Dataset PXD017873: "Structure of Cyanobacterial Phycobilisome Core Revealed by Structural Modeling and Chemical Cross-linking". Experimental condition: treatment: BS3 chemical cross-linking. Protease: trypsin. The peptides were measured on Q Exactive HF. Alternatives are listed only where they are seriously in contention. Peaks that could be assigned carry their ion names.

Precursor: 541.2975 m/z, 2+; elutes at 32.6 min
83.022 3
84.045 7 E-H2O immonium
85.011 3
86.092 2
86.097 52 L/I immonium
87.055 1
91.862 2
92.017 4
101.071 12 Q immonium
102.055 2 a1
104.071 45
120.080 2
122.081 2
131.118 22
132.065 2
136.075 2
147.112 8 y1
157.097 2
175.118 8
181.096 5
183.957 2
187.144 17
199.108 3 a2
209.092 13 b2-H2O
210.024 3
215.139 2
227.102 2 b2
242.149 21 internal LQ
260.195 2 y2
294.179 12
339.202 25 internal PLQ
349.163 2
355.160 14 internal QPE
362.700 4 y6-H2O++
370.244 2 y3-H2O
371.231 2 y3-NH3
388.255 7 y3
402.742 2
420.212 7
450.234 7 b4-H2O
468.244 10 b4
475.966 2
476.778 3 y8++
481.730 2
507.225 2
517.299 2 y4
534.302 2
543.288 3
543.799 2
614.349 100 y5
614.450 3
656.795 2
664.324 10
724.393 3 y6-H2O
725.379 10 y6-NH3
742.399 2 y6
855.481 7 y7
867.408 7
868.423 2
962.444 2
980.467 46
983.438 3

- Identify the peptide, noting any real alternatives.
  EPLQPEQIK, probability 0.99

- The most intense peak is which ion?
  The ion y5 accounts for m/z 614.349: the last 5 residues (PEQIK), charge 1+.

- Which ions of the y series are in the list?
  y1, y2, y3, y4, y5, y6, y7 and y8.

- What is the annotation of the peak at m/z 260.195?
  m/z 260.195 represents y2, namely the last 2 residues (IK), charge 1+.